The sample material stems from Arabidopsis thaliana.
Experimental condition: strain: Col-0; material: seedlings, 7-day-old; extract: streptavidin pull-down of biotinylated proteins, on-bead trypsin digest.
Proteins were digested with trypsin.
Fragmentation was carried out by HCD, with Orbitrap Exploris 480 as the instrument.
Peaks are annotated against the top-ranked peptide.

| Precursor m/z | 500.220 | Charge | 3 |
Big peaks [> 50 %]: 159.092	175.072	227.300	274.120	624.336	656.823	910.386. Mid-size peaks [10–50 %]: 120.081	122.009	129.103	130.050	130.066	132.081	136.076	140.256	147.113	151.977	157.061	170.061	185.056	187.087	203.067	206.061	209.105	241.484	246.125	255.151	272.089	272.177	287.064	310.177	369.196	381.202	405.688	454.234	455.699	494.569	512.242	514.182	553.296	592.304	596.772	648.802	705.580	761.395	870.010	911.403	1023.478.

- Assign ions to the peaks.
  129.103 y1-H2O | 136.076 immonium Y | 147.113 y1 | 159.092 immonium W | 175.072 a2 | 185.056 b2-H2O | 203.067 b2 | 209.105 HA internal | 246.125 SW-CO internal | 272.089 b3-H2O | 274.120 SW internal | 287.064 C[+45.9877]H internal | 310.177 y2 | 381.202 y7 2+ | 454.234 y4 | 455.699 y8 2+ | 512.242 y9 2+ | 553.296 y5 | 596.772 y10-NH3 2+ | 624.336 y6 | 648.802 y11 2+ | 761.395 y7 | 910.386 y8 | 1023.478 y9

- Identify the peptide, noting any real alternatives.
  DSSWIC[+45.9877]HAVGSYK
Conf.: high